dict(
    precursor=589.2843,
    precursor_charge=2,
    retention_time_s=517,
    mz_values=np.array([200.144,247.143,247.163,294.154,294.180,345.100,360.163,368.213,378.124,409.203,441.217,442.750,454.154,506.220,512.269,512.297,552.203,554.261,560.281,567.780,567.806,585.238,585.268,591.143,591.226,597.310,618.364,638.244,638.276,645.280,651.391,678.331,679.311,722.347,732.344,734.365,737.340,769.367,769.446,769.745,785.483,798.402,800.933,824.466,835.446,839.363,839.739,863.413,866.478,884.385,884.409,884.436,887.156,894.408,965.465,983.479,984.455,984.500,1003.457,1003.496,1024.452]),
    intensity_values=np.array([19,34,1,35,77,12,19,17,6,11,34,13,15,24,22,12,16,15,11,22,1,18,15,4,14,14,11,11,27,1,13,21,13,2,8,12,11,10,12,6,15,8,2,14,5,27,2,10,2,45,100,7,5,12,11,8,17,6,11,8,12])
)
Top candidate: (+57.02)-HVFVGGDDFK
Probability: 0.70
Other possibilities: H(+57.02)VFVGGDDFK (confidence 0.20)
Localization is not certain.
Protein match: Inositol-3-phosphate synthase 1 (Isyna1, Q9JHU9) | Residues: 296-305 | Observed mass: 1176.554 Da
What each peak is (top candidate):
  247.143 int VF
  294.154 b(2)
  294.180 y(2)
  345.100 int GGDD
  378.124 int DDF
  409.203 y(3)
  441.217 b(3)
  506.220 y(4)-H2O
  597.310 b(5)
  638.276 y(6)
  737.340 y(7)
  884.385 b(8)
  884.409 y(8)
  965.465 y(9)-H2O
  983.479 y(9)

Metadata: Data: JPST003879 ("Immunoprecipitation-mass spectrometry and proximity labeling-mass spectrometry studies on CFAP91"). Sample organism: Mus musculus. Recorded for this sample: method: nanoLC-MS/MS, timsTOF Pro. Protease: trypsin.